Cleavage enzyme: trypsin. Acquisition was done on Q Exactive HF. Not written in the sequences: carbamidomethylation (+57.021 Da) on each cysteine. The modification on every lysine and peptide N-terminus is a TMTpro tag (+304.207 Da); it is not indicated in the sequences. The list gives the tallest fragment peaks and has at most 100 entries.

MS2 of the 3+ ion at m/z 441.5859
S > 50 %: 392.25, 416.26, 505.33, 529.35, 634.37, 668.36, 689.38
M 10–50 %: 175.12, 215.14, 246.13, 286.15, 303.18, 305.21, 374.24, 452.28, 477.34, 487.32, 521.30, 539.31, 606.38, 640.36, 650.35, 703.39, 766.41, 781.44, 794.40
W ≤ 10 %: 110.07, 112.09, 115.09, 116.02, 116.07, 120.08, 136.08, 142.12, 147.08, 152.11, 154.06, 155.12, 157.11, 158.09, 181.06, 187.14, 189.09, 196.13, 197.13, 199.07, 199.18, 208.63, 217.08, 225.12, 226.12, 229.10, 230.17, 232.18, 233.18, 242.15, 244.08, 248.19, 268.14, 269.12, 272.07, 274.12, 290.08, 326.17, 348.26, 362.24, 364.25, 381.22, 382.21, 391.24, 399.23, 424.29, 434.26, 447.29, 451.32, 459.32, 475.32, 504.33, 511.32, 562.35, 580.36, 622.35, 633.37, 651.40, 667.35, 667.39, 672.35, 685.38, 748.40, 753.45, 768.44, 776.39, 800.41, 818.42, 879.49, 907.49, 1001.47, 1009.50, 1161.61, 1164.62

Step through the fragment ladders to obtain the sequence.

The precursor's neutral mass is 1321.736 Da, given m/z 441.5859 and charge 3+.

The y ladder begins at 19.018 (water plus a proton) and is read from the C-terminus:
y1 175.12: +156.10 = R
y2 303.18: +128.06 = Q
y3 416.26: +113.08 = L/I
y4 529.35: +113.09 = L/I
y5 689.38: +160.03 = C(+57.02)
y6 818.42: +129.04 = E
From the last y ion up to MH+: 504.32 = tentatively L/I + S, or T + V, after taking off the terminal +304.21, order unknown

Stepping through the b ions from the N-terminus, beginning from a proton (1.007):
b1 392.25: +391.24 = S with the terminal +304.21
b2 505.33: +113.08 = L/I
b3 634.37: +129.04 = E
b4 794.40: +160.03 = C(+57.02)
b5 907.49: +113.09 = L/I
From: last b ion; to: whole peptide (MH+ - H2O); difference: 397.24 = a gap (residues unknown)

Peptide match SLECIIQR; calc. mass 1321.735 Da. The steps do not tell L from I, so the letters chosen there are not shown by the ladders.

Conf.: 99%
Peak identities: 112.09 = imm R-NH3 | 157.11 = y1-H2O | 158.09 = y1-NH3 | 175.12 = y1 | 208.63 = y3++ | 242.15 = int(IQ) | 246.13 = int(CI-CO) | 272.07 = int(EC-H2O) | 274.12 = int(CI) | 286.15 = y2-NH3 | 290.08 = int(EC) | 303.18 = y2 | 305.21 = cleaved tag | 364.25 = a1 | 392.25 = b1 | 399.23 = y3-NH3 | 416.26 = y3 | 477.34 = a2 | 487.32 = b2-H2O | 505.33 = b2 | 529.35 = y4 | 606.38 = a3 | 634.37 = b3 | 672.35 = y5-NH3 | 689.38 = y5 | 766.41 = a4 | 776.39 = b4-H2O | 794.40 = b4 | 800.41 = y6-H2O | 818.42 = y6 | 879.49 = a5 | 907.49 = b5